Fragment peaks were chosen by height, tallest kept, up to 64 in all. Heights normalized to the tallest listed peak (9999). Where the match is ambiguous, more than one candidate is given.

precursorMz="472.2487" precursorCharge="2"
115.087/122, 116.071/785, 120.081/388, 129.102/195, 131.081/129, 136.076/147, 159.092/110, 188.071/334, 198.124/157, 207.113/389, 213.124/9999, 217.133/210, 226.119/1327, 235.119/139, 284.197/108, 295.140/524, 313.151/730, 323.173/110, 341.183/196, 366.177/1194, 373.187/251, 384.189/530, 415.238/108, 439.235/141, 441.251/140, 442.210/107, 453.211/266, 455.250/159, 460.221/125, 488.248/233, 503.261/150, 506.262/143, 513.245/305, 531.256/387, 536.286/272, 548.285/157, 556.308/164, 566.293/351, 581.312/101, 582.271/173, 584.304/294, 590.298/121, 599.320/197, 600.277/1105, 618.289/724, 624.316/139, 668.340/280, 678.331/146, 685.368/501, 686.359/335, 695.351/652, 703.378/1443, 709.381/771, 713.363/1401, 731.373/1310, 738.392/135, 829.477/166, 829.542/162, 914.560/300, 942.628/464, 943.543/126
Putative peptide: FPQSASLPP
Probability correct: 0.99
Modified residues: none
Elemental formula: C44H66N10O13
Mass error: +1.9 ppm
Matched intensity: 69%
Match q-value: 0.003
Protein: Lymphocyte cytosolic protein 2 (LCP2, Q13094)
Residues: 371-379
Organism: Homo sapiens
Observed mass: 942.483 Da
Residues the ladder does not order: F1-Q3
Peak labels: 116.071 y1+ | 120.081 imm(F) | 198.124 PQ-CO internal | 213.124 y2+ | 217.133 a2+ | 226.119 PQ internal | 295.140 PQS-H2O internal | 313.151 PQS internal | 373.187 b3+ | 384.189 PQSA internal | 442.210 b4-H2O+ | 460.221 b4+ | 503.261 a5+ | 513.245 b5-H2O+ | 531.256 b5+ | 584.304 PQSASL internal | 590.298 a6+ | 600.277 b6-H2O+ | 618.289 b6+ | 703.378 a7+ | 713.363 b7-H2O+ | 731.373 b7+

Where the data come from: The sample analysed here came from Homo sapiens. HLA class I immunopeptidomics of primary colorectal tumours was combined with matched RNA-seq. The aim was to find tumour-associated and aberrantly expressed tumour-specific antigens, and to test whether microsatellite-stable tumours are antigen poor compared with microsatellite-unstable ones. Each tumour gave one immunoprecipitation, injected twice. Recorded for this sample: material: primary tumor tissue (colon); clinical group: colorectal adenocarcinoma; extract: HLA class I peptides (W6/32 immunoprecipitation). Note that the peptides were measured with no protease digestion. Mass spectrometer: Orbitrap Ascend.